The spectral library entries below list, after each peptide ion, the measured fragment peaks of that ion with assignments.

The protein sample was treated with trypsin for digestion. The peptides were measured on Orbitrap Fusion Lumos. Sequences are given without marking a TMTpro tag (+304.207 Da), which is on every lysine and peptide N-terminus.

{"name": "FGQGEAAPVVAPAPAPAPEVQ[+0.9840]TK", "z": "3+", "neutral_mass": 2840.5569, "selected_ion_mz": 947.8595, "MZ": [141.10, 169.10, 169.13, 197.13, 226.81, 226.83, 227.10, 240.13, 266.15, 268.16, 268.20, 296.20, 305.21, 309.19, 326.17, 337.19, 347.70, 367.23, 395.19, 408.22, 412.22, 447.73, 451.32, 452.28, 483.25, 494.26, 503.79, 505.27, 509.30, 531.78, 552.37, 581.31, 587.83, 623.35, 637.36, 671.88, 681.41, 694.38, 707.40, 755.92, 780.48, 791.45, 795.43, 823.42, 866.47, 894.46, 909.52, 937.50, 964.50, 965.50, 988.56, 1006.57, 1062.55, 1077.60, 1133.62, 1161.62, 1174.66, 1245.70, 1260.69, 1331.72, 1342.75, 1413.79, 1499.81, 1510.84], "height": [70, 188, 89, 142, 31, 26, 63, 47, 99, 30, 24, 146, 22, 58, 52, 224, 35, 80, 32, 39, 203, 308, 120, 68, 197, 33, 298, 41, 26, 64, 178, 37, 195, 34, 123, 156, 207, 65, 23, 76, 145, 23, 26, 199, 23, 324, 52, 53, 40, 1000, 23, 467, 26, 40, 38, 173, 357, 35, 148, 167, 229, 24, 34, 131], "ann": ["internal AP-CO", "internal AP", "internal PV-CO", "internal PV", "", "", "internal PE", "internal AAP", "internal PAP", "internal APV", "", "internal PVV", "intact tag", "", "internal PEV", "internal APAP", "", "internal APVV", "internal PAPE", "", "", "", "y1", "b1", "", "internal PAPEV", "y6 2+", "internal PAPAPA", "b2", "", "y2", "", "y8 2+", "y9 2+", "b3", "y10 2+", "y3", "b4", "y11 2+", "y12 2+", "y4", "", "a5", "b5", "a6", "b6", "y5", "a7", "", "b7", "y6-H2O", "y6", "b8", "y7", "a9", "b9", "y8", "y9", "b10", "b11", "y10", "y11", "b13", "y12"]}
Conf.: secure